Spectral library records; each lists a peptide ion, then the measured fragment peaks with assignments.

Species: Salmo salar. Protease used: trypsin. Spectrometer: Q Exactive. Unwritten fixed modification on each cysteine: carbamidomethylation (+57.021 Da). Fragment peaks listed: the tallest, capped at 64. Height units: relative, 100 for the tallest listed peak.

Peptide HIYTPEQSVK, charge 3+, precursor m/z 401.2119
-----
171.113, 15.5 = int. TP-CO
175.119, 29.9
178.133, 10.6
195.088, 9.6
199.107, 26.9 = int. TP
223.155, 65.5 = a2
227.102, 21.3 = int. PE
244.165, 11.1
251.150, 64.6 = b2
274.663, 8.5
283.656, 7.3
327.130, 12.2
333.213, 19.4 = y3
344.187, 15.2 = y6^2+
360.206, 22.9
376.691, 13.0
396.202, 100.0 = b3-H2O
414.213, 35.1 = b3
417.720, 19.4
444.245, 27.6 = y4-NH3
461.272, 19.5 = y4
471.232, 19.5
497.250, 43.0 = b4-H2O
515.261, 34.4 = b4
523.250, 7.8
555.276, 5.2
572.303, 27.4 = y5-H2O
590.313, 21.2 = y5
634.320, 2.5
640.352, 30.6
651.345, 12.6
671.366, 7.7
687.365, 25.1 = y6
752.374, 5.2
834.427, 3.8
835.443, 5.7
899.456, 1.6
1025.167, 1.2
-----
How sure: firm, 99%

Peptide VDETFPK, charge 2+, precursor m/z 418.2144
-----
169.098, 16.5
183.113, 12.4
187.108, 18.4 = a2
215.102, 11.2 = b2
226.155, 18.7 = y2-H2O
244.166, 100.0 = y2
294.182, 5.9
310.103, 2.2
328.115, 18.7 = int. DET-H2O
346.126, 13.6 = int. DET
387.200, 2.6
391.234, 15.3 = y3
447.188, 2.6
472.288, 2.2
475.181, 5.8
482.285, 2.8
492.283, 10.8 = y4
519.234, 1.8
569.612, 1.5
603.314, 9.4 = y5-H2O
621.324, 18.6 = y5
629.332, 3.1
646.353, 2.1
718.335, 2.1 = y6-H2O
719.341, 2.4
723.336, 1.8
733.801, 1.7
736.353, 37.5 = y6
-----
How sure: firm, 99%

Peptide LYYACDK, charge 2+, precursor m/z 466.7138
-----
154.086, 15.1
175.120, 12.7
197.128, 14.6
207.228, 12.2
243.155, 14.0
249.159, 100.0 = a2
255.341, 13.6
361.026, 33.1
363.024, 71.4
422.169, 67.7 = y3
493.202, 55.2 = y4
655.457, 13.9
656.269, 80.0 = y5
662.024, 18.6
819.340, 18.3 = y6
-----
How sure: firm, 98%

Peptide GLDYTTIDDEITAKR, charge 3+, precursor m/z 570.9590
-----
171.113, 8.5 = b2
175.120, 5.7 = y1
178.053, 4.4
187.145, 7.4
210.025, 12.6
221.129, 100.0
242.186, 5.8
249.124, 26.7
275.208, 9.7
279.098, 3.9
283.144, 4.3
286.141, 6.2 = b3
311.139, 3.0
342.202, 12.0
348.157, 2.5
362.135, 2.5 = int. DYT-H2O
374.249, 2.6 = y3
380.147, 1.5 = int. DYT
388.292, 11.8
392.181, 2.7 = int. LDY
412.187, 8.3
427.292, 2.7
445.172, 3.0
455.285, 2.7
463.184, 3.6
475.300, 9.6 = y4
503.319, 9.1
505.266, 12.5
520.815, 1.7
530.784, 2.8 = y9^2+
573.326, 2.3
581.310, 2.3 = y10^2+
588.383, 5.5 = y5
592.287, 1.7
616.403, 19.6
632.337, 2.3
699.414, 1.5 = y6-H2O
717.427, 5.9 = y6
723.333, 1.8
729.489, 22.7
746.452, 1.4
764.456, 1.9
832.454, 9.2 = y7
874.536, 1.8
892.551, 50.1
929.478, 1.6 = y8-H2O
930.461, 1.7 = y8-NH3
947.480, 25.3 = y8
1039.619, 2.1
1060.565, 8.7 = y9
1161.613, 5.4 = y10
-----
How sure: firm, 99%

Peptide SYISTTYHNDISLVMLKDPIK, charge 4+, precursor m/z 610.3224
-----
159.092, 4.8
160.076, 5.0
162.092, 11.4
173.129, 6.2
178.086, 10.8
183.149, 14.9
201.124, 8.0
210.026, 4.3
211.144, 8.8
223.108, 100.0 = a2
233.129, 51.6
251.103, 21.4 = b2
260.197, 15.0 = y2
261.124, 47.8
272.126, 3.1
299.062, 3.8
315.166, 3.9
333.177, 3.6
341.110, 3.0
355.070, 15.2
357.251, 34.7 = y3
374.207, 5.3
375.223, 7.7
397.147, 12.2
444.210, 3.9
452.226, 7.2
462.223, 4.2
472.279, 8.5 = y4
488.253, 10.9 = int. MLKD
510.231, 22.6
558.363, 3.3
575.300, 4.6
586.248, 4.0
587.325, 4.1
600.371, 8.0 = y5
603.334, 7.3
616.306, 5.1
623.317, 10.1
638.304, 11.7
692.342, 6.2
699.337, 3.6
713.465, 10.2 = y6
721.430, 6.3
731.394, 4.9
795.390, 16.7
819.325, 6.0
828.400, 5.1
844.499, 20.1 = y7
852.460, 3.6
906.423, 6.4
932.414, 8.3
943.573, 9.2 = y8
958.521, 25.3
966.518, 4.5
1001.435, 9.1
1019.438, 5.1
1045.497, 4.0
1056.642, 3.4 = y9
1114.517, 10.9
1132.523, 6.9
1143.677, 3.9 = y10
1227.614, 3.4
1231.593, 3.8
1246.623, 3.0
-----
How sure: firm, 99%

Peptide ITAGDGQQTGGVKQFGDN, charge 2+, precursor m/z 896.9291
-----
187.144, 65.5 = a2
197.129, 96.0 = b2-H2O
215.138, 63.6 = b2
230.077, 19.0 = y2-H2O
248.087, 20.3 = y2
268.166, 58.2 = b3-H2O
318.142, 15.0
320.124, 35.6 = int. FGD
340.126, 31.3
345.140, 17.6 = int. TAGD
384.151, 13.2
429.174, 37.3 = int. DGQQ
434.172, 11.7 = y4-H2O
451.159, 14.5
452.178, 48.2 = y4
512.207, 13.9
545.198, 17.0
557.233, 17.2
571.319, 15.8
576.277, 14.8
580.234, 19.6 = y5
617.343, 16.2
650.848, 17.7
691.307, 36.9 = y6-NH3
708.331, 100.0 = y6
718.387, 38.1
742.180, 11.7
771.359, 14.2 = b8
789.395, 20.6 = y7-H2O
852.428, 12.7
859.430, 87.4
864.427, 14.1 = y8
890.434, 13.2
904.397, 12.6
921.449, 41.4 = y9
988.477, 34.2
1001.478, 14.4
1022.490, 57.1 = y10
1101.558, 20.8
1132.527, 14.6 = y11-H2O
1133.518, 57.4 = y11-NH3
1150.540, 13.6 = y11
1187.537, 11.2
1300.691, 55.1
1335.628, 19.9 = y13
1490.670, 15.2
-----
How sure: firm, 99%